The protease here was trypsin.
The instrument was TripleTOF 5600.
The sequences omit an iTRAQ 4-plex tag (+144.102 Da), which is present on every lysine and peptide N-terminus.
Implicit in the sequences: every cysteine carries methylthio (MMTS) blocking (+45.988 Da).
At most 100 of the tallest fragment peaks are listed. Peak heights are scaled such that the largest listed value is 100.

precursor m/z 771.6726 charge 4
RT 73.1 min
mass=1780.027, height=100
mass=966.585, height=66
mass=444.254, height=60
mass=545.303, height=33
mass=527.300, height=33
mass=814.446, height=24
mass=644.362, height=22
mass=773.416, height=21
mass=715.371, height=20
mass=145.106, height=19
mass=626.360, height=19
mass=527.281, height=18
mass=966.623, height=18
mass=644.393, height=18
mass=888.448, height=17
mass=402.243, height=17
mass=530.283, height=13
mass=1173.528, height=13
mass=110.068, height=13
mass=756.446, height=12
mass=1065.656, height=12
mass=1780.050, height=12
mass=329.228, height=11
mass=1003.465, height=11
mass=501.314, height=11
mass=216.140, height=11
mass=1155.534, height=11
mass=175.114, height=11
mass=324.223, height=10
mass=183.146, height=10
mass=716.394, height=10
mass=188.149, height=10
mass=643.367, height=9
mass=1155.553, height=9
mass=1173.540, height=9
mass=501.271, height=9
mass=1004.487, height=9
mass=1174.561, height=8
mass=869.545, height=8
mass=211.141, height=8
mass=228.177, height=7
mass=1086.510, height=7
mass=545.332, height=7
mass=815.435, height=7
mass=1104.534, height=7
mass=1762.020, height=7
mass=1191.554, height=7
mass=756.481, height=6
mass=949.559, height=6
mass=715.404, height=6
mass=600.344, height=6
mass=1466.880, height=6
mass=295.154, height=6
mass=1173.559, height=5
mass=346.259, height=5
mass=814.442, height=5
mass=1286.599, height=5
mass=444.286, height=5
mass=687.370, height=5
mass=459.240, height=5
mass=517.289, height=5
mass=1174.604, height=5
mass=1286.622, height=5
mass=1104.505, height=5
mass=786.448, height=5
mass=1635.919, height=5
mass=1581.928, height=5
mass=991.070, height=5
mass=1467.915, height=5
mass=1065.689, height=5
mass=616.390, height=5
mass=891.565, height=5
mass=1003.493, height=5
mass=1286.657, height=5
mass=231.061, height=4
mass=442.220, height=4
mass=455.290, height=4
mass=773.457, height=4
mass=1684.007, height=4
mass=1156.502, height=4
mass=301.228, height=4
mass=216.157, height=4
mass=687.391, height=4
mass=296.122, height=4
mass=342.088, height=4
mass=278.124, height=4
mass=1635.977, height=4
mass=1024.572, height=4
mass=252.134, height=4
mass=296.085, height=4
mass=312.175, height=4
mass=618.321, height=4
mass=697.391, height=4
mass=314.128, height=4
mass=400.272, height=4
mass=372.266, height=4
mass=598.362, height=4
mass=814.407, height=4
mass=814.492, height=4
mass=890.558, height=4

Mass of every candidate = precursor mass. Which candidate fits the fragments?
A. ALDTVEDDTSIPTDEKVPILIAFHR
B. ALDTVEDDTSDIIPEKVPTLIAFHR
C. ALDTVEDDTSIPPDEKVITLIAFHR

Option A. In terms of matched b and y ions, the counts are 20 for A, 14 for B and 15 for C.

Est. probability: 99%
Explained peaks: 312.175 [y(2)] | 459.240 [y(3)] | 530.283 [y(4)] | 643.367 [y(5)] | 756.446 [y(6)] | 869.545 [y(7)] | 966.585 [y(8)] | 1065.656 [y(9)] | 1466.880 [y(11)] | 1581.928 [y(12)] | 1780.027 [y(14)] | 329.228 [b(2)] | 444.254 [b(3)] | 545.303 [b(4)] | 644.362 [b(5)] | 773.416 [b(6)] | 888.448 [b(7)] | 1003.465 [b(8)] | 1104.505 [b(9)] | 1191.554 [b(10)] | 295.154 [y(2)-NH3] | 442.220 [y(3)-NH3] | 949.559 [y(8)-NH3] | 1762.020 [y(14)-H2O] | 527.300 [b(4)-H2O] | 626.360 [b(5)-H2O] | 1086.510 [b(9)-H2O] | 1173.540 [b(10)-H2O] | 1286.622 [b(11)-H2O] | 188.149 [a(1)] | 211.141 [internal IP] | 231.061 [internal DD] | 402.243 [internal EK] | 501.314 [internal EKV] | 598.362 [internal EKVP] | 618.321 [internal TDEK] | 715.371 [internal PTDEK] | 814.442 [internal PTDEKV]